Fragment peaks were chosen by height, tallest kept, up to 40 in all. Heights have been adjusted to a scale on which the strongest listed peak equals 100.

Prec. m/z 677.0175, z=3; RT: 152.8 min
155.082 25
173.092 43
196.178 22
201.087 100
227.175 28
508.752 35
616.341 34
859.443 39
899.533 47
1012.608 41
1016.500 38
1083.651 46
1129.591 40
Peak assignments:
ion	m/z
y5	616.341
y8 +AVL	899.533
y9 +L	1012.608
y10 +A	1083.651
b2 +EA	201.087
a2	173.092
Candidates:
* EALGSMGNDAALAVLSEKPR: probable
PTMs: none; Calculated mass: 2028.0310 Da; Precursor mass error: -0.2 ppm; Explained intensity: 58%; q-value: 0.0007; Neutral mass: 2028.031 Da; Order taken from the database: E1-A2, L3-A10, A13-L15, S16-R20

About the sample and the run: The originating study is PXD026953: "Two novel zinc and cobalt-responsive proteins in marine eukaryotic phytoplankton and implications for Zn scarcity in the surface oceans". Experimental condition: organism: Thalassiosira pseudonana; strain: CCMP1335; material: whole cells; treatment: zinc added (no cobalt); time: log phase; medium: EDTA-buffered trace metal seawater medium. Digest: trypsin. Tandem mass spectra were obtained on Q Exactive.